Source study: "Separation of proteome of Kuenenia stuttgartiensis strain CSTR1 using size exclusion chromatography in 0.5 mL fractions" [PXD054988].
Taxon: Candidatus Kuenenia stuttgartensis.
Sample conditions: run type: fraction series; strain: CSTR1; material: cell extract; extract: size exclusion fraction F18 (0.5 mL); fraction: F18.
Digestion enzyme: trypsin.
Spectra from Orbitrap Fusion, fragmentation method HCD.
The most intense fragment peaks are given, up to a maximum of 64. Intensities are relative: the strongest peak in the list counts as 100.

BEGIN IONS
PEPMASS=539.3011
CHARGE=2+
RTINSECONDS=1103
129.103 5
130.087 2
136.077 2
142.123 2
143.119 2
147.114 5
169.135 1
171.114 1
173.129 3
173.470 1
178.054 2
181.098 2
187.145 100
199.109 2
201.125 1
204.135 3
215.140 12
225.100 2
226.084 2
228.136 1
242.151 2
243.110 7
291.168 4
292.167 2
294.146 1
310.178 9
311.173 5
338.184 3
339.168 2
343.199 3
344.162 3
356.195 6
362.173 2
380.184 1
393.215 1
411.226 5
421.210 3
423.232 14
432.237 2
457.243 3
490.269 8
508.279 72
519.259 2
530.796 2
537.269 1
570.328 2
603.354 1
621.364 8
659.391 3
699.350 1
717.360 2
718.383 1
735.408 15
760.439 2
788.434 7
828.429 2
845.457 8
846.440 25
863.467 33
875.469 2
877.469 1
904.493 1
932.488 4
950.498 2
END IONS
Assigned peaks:
mz,ion
129.103,y1-H2O
130.087,y1-NH3
136.077,immonium Y
147.114,y1
171.114,PT-CO internal
181.098,PT-H2O internal
187.145,a2
199.109,PT internal
215.140,b2
228.136,NI internal
242.151,IQ internal
243.110,QN internal
292.167,y2-H2O
310.178,y2
343.199,b3
344.162,PTY-H2O internal
356.195,IQN internal
362.173,PTY internal
393.215,y3-H2O
411.226,y3
423.232,y7-H2O²⁺
432.237,y7²⁺
457.243,b4
490.269,y4-H2O
508.279,y4
530.796,p-NH3²⁺
570.328,b5
603.354,y5-H2O
621.364,y5
718.383,y6-NH3
735.408,y6
845.457,y7-H2O
846.440,y7-NH3
863.467,y7
Peptide matches:
* TIQNIPTYK (confidence 0.99)
Modified residues: none; Chemical formula: C49H80N12O15; Intensity explained: 84%; Backbone bonds with an ion: 7 of 8; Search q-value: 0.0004; Stretches of unproven order: T1-I2